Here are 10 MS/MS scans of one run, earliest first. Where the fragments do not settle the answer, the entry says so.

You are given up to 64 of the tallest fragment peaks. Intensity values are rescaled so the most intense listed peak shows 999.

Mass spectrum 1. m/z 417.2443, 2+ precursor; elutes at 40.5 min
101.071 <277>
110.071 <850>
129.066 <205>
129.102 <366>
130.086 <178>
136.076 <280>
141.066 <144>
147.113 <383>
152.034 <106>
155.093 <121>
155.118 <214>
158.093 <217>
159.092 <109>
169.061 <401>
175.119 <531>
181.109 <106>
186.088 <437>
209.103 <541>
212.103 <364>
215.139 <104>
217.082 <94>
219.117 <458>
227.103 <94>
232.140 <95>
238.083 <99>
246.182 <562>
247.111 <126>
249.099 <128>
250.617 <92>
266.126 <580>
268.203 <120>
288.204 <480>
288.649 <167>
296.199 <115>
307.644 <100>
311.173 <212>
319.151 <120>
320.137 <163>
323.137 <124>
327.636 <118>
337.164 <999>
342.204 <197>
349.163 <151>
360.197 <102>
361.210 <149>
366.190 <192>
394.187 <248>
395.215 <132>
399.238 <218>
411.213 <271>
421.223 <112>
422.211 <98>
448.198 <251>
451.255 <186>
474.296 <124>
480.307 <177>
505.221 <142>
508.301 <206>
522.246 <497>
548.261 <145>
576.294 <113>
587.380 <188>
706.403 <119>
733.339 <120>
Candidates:
- M(+15.99)VIIDVK: 85%
Peak labels: 129.102 [y1-H2O], 130.086 [y1-NH3], 147.113 [y1], 219.117 [a2], 246.182 [y2], 247.111 [b2], 296.199 [b3-CH4SO], 360.197 [b3], 361.210 [y3], 474.296 [y4], 587.380 [y5]

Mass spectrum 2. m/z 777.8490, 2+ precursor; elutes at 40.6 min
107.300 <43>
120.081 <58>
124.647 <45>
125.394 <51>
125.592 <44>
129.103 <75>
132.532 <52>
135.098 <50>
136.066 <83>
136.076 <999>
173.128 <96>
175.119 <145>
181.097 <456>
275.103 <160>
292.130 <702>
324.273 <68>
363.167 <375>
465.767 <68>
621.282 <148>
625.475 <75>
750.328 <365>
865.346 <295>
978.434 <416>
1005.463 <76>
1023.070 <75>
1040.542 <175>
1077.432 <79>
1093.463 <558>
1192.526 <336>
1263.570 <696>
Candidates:
- YQAVDLDEC(+57.02)ASQR: 99%
Peak labels: 136.076 [Imm-Y], 175.119 [y1], 275.103 [b2-NH3], 292.130 [b2], 363.167 [b3], 621.282 [y5], 750.328 [y6], 865.346 [y7], 978.434 [y8], 1077.432 [b9-NH3], 1093.463 [y9], 1192.526 [y10], 1263.570 [y11]

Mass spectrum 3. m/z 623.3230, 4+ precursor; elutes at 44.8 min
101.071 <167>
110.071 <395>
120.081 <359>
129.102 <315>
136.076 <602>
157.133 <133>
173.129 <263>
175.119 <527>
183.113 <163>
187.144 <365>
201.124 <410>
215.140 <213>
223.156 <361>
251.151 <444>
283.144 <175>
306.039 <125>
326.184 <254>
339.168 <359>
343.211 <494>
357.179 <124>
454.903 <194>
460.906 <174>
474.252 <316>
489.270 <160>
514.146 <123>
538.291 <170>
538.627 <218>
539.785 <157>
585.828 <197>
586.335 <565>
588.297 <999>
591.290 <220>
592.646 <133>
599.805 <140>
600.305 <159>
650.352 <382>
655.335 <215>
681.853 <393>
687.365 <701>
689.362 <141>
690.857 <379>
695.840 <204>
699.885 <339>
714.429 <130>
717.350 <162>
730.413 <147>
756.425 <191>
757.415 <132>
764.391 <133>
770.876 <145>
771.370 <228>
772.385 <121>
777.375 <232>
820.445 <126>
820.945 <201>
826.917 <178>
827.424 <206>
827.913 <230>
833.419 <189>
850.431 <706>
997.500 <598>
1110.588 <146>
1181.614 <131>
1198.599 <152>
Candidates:
- HLHRSVYGQCKAIFYVNMPAR: 99%
Peak labels: 101.071 [Imm-Q], 110.071 [Imm-H], 120.081 [Imm-F], 136.076 [Imm-Y], 175.119 [y1], 223.156 [a2], 251.151 [b2], 326.184 [y3-NH3], 343.211 [y3], 460.906 [b12+++], 474.252 [y4], 539.785 [b9++], 588.297 [y5], 591.290 [b10++], 655.335 [b11++], 681.853 [b12-H2O++], 687.365 [y6], 690.857 [b12++], 730.413 [b6], 850.431 [y7], 997.500 [y8], 1110.588 [y9], 1181.614 [y10]

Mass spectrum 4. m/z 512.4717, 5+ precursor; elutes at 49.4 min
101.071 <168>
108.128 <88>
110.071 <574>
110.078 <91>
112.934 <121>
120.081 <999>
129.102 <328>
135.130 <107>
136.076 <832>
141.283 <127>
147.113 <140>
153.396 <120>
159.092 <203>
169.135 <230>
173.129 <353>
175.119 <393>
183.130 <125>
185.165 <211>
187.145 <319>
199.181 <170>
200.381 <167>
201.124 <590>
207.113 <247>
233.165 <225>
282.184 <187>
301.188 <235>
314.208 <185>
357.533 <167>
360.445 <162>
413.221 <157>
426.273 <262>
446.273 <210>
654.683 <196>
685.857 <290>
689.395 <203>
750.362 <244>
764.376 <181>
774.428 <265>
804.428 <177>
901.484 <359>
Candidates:
- KPVTFSNYIHPVC(+57.02)LPDKDTAVR at M+1: 90%
Peak labels: 110.071 [Imm-H], 120.081 [Imm-F], 136.076 [Imm-Y], 173.129 [VT-CO internal], 175.119 [y1], 201.124 [VT internal], 426.273 [b4], 446.273 [y4], 685.857 [y12++], 689.395 [y6], 774.428 [b7], 804.428 [y7], 901.484 [y8]

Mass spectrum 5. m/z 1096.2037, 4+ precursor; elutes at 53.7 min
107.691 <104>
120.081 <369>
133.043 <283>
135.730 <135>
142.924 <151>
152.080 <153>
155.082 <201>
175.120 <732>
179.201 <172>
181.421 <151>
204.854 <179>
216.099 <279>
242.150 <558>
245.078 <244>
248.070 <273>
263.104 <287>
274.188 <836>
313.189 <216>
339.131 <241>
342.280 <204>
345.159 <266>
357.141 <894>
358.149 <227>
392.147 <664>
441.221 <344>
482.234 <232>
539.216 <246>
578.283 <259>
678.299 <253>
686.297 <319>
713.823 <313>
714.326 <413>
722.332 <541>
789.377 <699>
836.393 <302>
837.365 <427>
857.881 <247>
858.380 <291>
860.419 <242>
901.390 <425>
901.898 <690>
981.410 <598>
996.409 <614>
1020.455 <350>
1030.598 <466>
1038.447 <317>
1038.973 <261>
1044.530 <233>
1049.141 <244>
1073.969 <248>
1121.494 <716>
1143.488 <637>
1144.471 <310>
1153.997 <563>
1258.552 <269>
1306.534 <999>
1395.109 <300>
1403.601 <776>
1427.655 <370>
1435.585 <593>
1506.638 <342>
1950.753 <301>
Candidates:
- FDEFFSQSC(+57.02)APGSDPDSSLC(+57.02)ALC(+57.02)SGGSSPAHTC(+57.02)APNHHER at M+2: 80%
- FDEFFSQ(+0.98)SC(+57.02)APGSDPDSSLC(+57.02)ALC(+57.02)SGGSSPAHTC(+57.02)APNHHER at M+1: 5%
The extra dalton could be deamidation or an isotope peak.
Peak labels (top candidate): 120.081 [Imm-F], 133.043 [Imm-C(cam)], 175.120 [y1], 263.104 [b2], 345.159 [LC(+57.02)A internal], 357.141 [PGSD internal], 392.147 [b3], 441.221 [y3], 539.216 [b4], 578.283 [y4], 713.823 [y12++], 714.326 [y12++ M+1], 789.377 [y6], 857.881 [y16++], 858.380 [y16++ M+1], 860.419 [y7], 981.410 [y18++], 1020.455 [y8], 1121.494 [y9], 1144.471 [y21-H2O++], 1258.552 [y10]

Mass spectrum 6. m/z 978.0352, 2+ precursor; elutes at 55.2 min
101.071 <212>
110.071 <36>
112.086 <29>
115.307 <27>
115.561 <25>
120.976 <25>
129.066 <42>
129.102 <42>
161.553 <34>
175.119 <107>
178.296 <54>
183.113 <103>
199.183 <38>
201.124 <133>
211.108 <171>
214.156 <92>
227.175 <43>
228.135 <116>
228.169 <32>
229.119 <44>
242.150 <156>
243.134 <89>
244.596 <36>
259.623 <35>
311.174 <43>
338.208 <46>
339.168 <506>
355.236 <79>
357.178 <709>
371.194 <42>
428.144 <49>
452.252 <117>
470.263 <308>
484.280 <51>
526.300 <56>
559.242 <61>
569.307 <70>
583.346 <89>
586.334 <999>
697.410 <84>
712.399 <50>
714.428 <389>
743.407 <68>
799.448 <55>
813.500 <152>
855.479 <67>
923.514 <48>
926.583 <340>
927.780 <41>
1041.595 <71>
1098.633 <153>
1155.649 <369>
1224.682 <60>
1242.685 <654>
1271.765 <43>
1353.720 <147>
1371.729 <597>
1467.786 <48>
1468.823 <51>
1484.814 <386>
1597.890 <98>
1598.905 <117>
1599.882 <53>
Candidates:
- LELQQLSTPSSGGVNRIR: 20%
- RAELLEQALSNAQGRAAR at M+1: 10%
Another sequence also explains some of the peaks.
Peak labels (top candidate): 101.071 [Imm-Q], 112.086 [Imm-R-NH3], 175.119 [y1], 243.134 [b2], 338.208 [b3-H2O], 484.280 [b4], 697.410 [y6-NH3], 714.428 [y6], 1599.882 [y15]

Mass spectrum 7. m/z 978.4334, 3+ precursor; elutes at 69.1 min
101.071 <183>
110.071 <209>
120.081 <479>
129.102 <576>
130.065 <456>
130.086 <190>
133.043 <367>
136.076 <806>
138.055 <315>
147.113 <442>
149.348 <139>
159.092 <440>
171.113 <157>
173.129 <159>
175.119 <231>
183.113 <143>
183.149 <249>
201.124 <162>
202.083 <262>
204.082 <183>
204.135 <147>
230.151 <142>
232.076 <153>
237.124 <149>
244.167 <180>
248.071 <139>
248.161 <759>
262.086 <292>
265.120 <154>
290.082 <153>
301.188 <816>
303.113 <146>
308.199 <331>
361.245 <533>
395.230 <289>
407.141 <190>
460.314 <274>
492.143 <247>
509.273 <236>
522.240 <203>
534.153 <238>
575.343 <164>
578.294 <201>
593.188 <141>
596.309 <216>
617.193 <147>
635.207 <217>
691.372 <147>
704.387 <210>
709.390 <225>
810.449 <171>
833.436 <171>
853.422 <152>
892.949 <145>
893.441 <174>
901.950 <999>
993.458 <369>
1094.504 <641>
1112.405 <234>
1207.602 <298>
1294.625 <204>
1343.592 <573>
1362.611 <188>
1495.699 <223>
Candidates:
- YTC(+57.02)SEDSWTPPISNSLTC(+57.02)EEDVLTK at M+1: 99%
Peak labels: 129.102 [y1-H2O], 130.086 [y1-NH3], 133.043 [Imm-C(cam)], 136.076 [Imm-Y], 147.113 [y1], 159.092 [Imm-W], 173.129 [IS-CO internal], 183.113 [IS-H2O internal], 201.124 [IS internal], 202.083 [SN internal], 230.151 [y2-H2O], 237.124 [a2], 248.071 [C(+57.02)S internal], 248.161 [y2], 262.086 [TC(+57.02) internal], 265.120 [b2], 290.082 [C(+57.02)E internal], 308.199 [PPI internal], 361.245 [y3], 395.230 [PPIS internal], 407.141 [b3-H2O], 460.314 [y4], 492.143 [C(+57.02)SED internal], 509.273 [PPISN internal], 534.153 [C(+57.02)EED internal], 575.343 [y5], 596.309 [PPISNS internal], 704.387 [y6], 833.436 [y7], 853.422 [y15++], 892.949 [y16-H2O++], 893.441 [y16-NH3++], 901.950 [y16++], 993.458 [y8], 1094.504 [y9], 1112.405 [b9-H2O], 1207.602 [y10], 1294.625 [y11], 1495.699 [y13]

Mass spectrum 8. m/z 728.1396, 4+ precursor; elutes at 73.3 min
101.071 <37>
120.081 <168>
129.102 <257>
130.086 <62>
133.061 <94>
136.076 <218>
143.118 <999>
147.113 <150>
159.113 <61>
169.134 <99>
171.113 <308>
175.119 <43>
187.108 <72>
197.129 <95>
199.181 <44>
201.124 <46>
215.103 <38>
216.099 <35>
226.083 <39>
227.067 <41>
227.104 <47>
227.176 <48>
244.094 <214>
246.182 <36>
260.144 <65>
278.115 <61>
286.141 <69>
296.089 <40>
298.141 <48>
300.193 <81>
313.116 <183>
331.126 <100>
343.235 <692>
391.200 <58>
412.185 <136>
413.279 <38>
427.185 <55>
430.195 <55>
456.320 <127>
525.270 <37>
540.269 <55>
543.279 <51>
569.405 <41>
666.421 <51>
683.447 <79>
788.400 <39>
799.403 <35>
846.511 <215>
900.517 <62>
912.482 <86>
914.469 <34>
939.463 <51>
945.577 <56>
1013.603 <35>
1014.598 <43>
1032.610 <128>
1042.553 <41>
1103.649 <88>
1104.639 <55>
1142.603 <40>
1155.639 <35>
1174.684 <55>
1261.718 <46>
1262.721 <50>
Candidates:
- AVDQSVLLMKPEAELSAASVYNLLPVK plus an aluminium ion in place of three protons (+23.958 Da), site not determined: 90%
Peak labels: 101.071 [Imm-Q], 129.102 [y1-H2O], 130.086 [y1-NH3], 136.076 [Imm-Y], 143.118 [a2], 147.113 [y1], 159.113 [SV-CO internal], 169.134 [PV-CO internal], 171.113 [b2], 187.108 [SV internal], 197.129 [PV internal], 199.181 [LL-CO internal], 201.124 [LS internal], 215.103 [VD internal], 216.099 [QS internal], 227.104 [PE internal], 227.176 [LL internal], 244.094 [DQ internal], 246.182 [y2], 260.144 [MK internal], 278.115 [YN internal], 286.141 [b3], 298.141 [PEA internal], 300.193 [SVL internal], 313.116 [DQS-H2O internal], 331.126 [DQS internal], 343.235 [y3], 391.200 [YNL internal], 413.279 [SVLL internal], 430.195 [VDQS internal], 456.320 [y4], 569.405 [y5], 666.421 [y6-NH3], 683.447 [y6], 846.511 [y7], 939.463 [b18++], 945.577 [y8], 1014.598 [y9-H2O], 1032.610 [y9], 1103.649 [y10], 1174.684 [y11], 1261.718 [y12], 1262.721 [y12 M+1]

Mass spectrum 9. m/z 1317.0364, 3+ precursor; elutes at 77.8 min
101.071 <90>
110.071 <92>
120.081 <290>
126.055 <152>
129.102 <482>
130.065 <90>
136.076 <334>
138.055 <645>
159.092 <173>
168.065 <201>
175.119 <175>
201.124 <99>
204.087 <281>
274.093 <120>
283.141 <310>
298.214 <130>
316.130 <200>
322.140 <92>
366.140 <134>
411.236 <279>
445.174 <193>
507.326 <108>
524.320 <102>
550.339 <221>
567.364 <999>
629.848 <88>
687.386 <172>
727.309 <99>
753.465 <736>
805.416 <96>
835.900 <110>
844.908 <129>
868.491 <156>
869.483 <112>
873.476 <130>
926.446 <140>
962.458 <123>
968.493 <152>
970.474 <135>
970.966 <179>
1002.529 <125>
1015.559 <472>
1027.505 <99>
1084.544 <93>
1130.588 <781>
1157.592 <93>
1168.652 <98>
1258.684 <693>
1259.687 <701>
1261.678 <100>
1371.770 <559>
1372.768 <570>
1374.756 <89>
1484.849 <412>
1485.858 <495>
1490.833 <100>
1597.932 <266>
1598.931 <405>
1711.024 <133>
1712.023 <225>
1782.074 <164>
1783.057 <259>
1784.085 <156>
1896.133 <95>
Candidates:
- WEEPGQKLYSVEATSYALLALLLLKDFDSVPPVVR at M+2: 85%
Peak labels: 101.071 [Imm-Q], 120.081 [Imm-F], 136.076 [Imm-Y], 159.092 [Imm-W], 175.119 [y1], 283.141 [PGQ internal], 298.214 [ALL internal], 316.130 [b2], 322.140 [SYA internal], 411.236 [PGQK internal], 445.174 [b3], 524.320 [PGQKL internal], 550.339 [y5-NH3], 567.364 [y5], 629.848 [y11++], 687.386 [PGQKLY internal], 727.309 [b6], 753.465 [y7], 868.491 [y8], 968.493 [b8], 1015.559 [y9], 1130.588 [y10], 1258.684 [y11], 1259.687 [y11 M+1], 1371.770 [y12], 1372.768 [y12 M+1], 1484.849 [y13], 1485.858 [y13 M+1], 1597.932 [y14], 1598.931 [y14 M+1], 1711.024 [y15], 1712.023 [y15 M+1], 1782.074 [y16]

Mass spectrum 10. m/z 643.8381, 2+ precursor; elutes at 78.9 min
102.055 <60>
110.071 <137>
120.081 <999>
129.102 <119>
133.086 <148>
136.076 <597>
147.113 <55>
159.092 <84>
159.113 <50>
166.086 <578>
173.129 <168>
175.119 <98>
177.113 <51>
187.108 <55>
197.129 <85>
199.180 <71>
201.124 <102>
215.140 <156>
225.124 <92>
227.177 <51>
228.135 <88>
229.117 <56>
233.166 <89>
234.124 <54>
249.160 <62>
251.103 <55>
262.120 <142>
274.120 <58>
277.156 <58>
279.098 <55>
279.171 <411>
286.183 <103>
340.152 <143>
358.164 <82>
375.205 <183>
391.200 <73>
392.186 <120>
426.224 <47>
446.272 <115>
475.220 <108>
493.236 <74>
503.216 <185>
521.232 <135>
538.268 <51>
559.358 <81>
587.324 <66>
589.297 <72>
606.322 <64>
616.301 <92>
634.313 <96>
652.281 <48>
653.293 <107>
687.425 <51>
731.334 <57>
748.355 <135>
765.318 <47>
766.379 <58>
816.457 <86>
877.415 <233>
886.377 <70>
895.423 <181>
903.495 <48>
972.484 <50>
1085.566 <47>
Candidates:
- ELDYLNFILF: 99%
Peak labels: 102.055 [a1], 120.081 [Imm-F], 136.076 [Imm-Y], 166.086 [y1], 199.180 [IL-CO internal], 215.140 [a2], 225.124 [b2-H2O], 227.177 [IL internal], 228.135 [LN internal], 234.124 [NF-CO internal], 249.160 [YL-CO internal], 251.103 [DY-CO internal], 262.120 [NF internal], 277.156 [YL internal], 279.098 [DY internal], 279.171 [y2], 340.152 [b3-H2O], 358.164 [b3], 375.205 [LNF internal], 391.200 [YLN internal], 392.186 [LDY internal], 493.236 [a4], 503.216 [b4-H2O], 521.232 [b4], 538.268 [YLNF internal], 616.301 [b5-H2O], 634.313 [b5], 731.334 [b6-NH3], 748.355 [b6], 877.415 [b7-H2O], 895.423 [b7]

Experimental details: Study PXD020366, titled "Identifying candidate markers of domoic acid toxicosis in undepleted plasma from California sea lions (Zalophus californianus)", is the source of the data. Organism(s): Zalophus californianus. Re-analysis of undepleted plasma from California sea lions with or without chronic domoic acid toxicosis, to find candidate protein markers of the disease. 31 plasma samples (14 with toxicosis, 17 without) were analysed in randomized order by label-free shotgun proteomics, with a pooled sample as technical replicate. Plasma diluted, reduced (DTT), alkylated (chloroacetamide), LysC/trypsin digested, C18 spin-column cleanup; nanoLC C18 65 min gradient on Orbitrap Fusion Lumos, positive mode, data-dependent HCD, high-resolution MS1 and MS2, label-free MS1 quantification. Recorded for this sample: material: plasma, undepleted. Digest: trypsin. MS used: Orbitrap Fusion Lumos.